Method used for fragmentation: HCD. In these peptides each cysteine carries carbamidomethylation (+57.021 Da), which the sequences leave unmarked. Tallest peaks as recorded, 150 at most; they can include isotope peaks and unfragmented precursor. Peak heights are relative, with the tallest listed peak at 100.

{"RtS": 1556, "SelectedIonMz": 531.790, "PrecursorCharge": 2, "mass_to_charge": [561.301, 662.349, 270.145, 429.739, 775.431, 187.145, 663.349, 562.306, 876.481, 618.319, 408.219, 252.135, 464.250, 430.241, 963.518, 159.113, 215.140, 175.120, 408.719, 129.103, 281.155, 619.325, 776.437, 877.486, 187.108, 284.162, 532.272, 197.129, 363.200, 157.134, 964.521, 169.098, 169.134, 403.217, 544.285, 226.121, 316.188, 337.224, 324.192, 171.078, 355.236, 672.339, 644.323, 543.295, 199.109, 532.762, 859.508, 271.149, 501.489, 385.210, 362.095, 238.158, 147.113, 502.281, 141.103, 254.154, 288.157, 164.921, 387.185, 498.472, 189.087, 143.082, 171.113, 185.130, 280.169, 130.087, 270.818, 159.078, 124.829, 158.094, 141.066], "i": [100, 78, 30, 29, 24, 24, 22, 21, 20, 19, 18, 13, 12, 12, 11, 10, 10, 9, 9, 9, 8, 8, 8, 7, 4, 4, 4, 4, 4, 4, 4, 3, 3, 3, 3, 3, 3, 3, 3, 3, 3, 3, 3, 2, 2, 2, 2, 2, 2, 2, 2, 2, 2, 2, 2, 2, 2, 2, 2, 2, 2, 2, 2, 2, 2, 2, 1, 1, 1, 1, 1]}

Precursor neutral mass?
It comes to 1061.565 Da, via (m/z − 1.00728) × 2.

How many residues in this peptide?
10 residues.

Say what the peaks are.
- y1-NH3, 158.09
- a2, 159.11
- b2-H2O, 169.10
- internal ST-H2O, 171.08
- internal TP-CO, 171.11
- y1, 175.12
- b2, 187.11
- internal TI-CO, 187.15
- internal ST, 189.09
- internal TI-H2O, 197.13
- internal TP, 199.11
- internal TI, 215.14
- b3-H2O, 270.15
- b3-H2O isotope, 271.15
- y5 2+, 281.16
- b3, 288.16
- internal TIT, 316.19
- y3, 363.20
- internal STIT, 403.22
- y8-H2O 2+, 429.74
- y8-H2O 2+ isotope, 430.24
- y4, 464.25
- y5-H2O, 543.30
- y5, 561.30
- y5 isotope, 562.31
- y6, 662.35
- y6 isotope, 663.35
- y7, 775.43
- y7 isotope, 776.44
- y8, 876.48
- y8 isotope, 877.49
- y9, 963.52
- y9 isotope, 964.52

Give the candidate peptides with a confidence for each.
VSTITPTSTR
Reliability: highly likely, 90%

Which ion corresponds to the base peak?
m/z 561.301 represents y5, namely the last 5 residues (PTSTR), charge 1+.